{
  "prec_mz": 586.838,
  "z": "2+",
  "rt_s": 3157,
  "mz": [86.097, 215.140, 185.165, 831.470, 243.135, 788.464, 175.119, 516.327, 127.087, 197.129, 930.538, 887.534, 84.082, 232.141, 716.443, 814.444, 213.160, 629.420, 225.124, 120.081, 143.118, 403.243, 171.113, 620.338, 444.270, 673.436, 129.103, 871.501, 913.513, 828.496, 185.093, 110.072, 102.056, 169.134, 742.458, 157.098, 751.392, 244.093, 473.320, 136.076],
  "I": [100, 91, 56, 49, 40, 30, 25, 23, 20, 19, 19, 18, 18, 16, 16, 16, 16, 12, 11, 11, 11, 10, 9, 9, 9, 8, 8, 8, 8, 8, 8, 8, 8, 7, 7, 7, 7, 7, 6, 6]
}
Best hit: EIVDSILK(+43.01)GR
Posterior probability: 0.90
Mods: carbamylation on K8 | Elemental formula: C50H89N15O17 | Share of listed intensity explained: 66% | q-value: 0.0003 | Protein match: Isoleucine--tRNA ligase (ileS, Q6LX78) | Location: 808-817 | Measured neutral mass: 1171.661 Da | Stretches of unproven order: E1-I2, S5-I6
Peak labels: 86.097 imm. L/I, 102.056 a1, 175.119 y1, 185.165 internal-IV-CO, 213.160 internal-IV, 215.140 a2, 225.124 b2-H2O, 232.141 y2, 243.135 b2, 403.243 y3, 516.327 y4, 716.443 y6, 814.444 y7-NH3, 831.470 y7, 913.513 y8-NH3, 930.538 y8

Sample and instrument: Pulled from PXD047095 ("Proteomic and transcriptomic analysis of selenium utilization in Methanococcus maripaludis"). Species of origin: Methanococcus maripaludis. Protease used: trypsin. The mass spectrometer used was Q Exactive, with HCD as the fragmentation method.